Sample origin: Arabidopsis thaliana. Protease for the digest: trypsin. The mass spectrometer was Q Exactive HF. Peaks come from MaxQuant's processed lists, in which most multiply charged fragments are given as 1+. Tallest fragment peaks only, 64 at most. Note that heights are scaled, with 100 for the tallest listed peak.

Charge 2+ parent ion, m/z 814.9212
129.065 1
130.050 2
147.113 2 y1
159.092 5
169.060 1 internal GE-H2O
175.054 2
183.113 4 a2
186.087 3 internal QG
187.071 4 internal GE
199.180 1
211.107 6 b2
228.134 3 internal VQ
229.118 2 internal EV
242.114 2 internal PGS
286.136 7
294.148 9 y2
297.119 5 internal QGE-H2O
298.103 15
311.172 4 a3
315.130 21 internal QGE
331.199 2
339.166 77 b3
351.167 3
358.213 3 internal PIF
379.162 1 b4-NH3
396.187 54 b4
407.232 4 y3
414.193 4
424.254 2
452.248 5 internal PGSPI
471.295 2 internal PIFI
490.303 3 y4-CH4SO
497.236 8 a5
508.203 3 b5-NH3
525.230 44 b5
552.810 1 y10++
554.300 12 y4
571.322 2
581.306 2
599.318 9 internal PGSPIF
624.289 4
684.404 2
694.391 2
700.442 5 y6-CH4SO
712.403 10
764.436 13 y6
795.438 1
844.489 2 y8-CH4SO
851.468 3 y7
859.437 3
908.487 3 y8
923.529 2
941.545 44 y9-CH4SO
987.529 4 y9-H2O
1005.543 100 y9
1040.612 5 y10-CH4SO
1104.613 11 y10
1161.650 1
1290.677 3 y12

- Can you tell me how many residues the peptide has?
  Length: 15 residues.

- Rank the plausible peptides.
  [-17.0265]-QVQGEVPGSPIFIM[+15.9949]K
How sure: secure